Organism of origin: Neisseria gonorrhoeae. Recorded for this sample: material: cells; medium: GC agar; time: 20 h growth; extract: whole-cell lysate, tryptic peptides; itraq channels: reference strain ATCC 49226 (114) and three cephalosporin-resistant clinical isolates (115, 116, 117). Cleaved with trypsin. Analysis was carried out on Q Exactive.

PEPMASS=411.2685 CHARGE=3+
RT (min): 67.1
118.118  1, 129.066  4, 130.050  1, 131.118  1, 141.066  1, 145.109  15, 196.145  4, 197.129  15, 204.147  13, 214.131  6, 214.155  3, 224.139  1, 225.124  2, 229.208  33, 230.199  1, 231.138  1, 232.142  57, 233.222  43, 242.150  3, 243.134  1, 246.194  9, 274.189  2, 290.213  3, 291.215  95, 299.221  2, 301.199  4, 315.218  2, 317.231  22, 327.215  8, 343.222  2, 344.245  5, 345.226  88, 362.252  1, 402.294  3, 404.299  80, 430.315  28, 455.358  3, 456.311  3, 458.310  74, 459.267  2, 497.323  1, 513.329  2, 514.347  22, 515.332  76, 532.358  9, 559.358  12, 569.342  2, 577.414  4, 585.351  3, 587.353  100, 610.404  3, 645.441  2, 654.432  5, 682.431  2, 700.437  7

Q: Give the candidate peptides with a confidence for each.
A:
1. (itraq4)-SILEIQLK(itraq4) | 99%

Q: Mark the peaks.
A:
  291.215 y1
  404.299 y2
  532.358 y3
  645.441 y4
  232.142 b1
  345.226 b2
  458.310 b3
  587.353 b4
  700.437 b5
  274.189 y1-NH3
  514.347 y3-H2O
  515.332 y3-NH3
  327.215 b2-H2O
  569.342 b4-H2O
  682.431 b5-H2O
  204.147 a1
  317.231 a2
  430.315 a3
  559.358 a4
  214.155 int IQ-CO
  225.124 int LE-H2O
  242.150 int IQ
  243.134 int LE
  145.109 intact tag

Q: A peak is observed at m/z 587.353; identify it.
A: m/z 587.353 is assigned as b4, that is, the first 4 residues (SILE), charge 1+.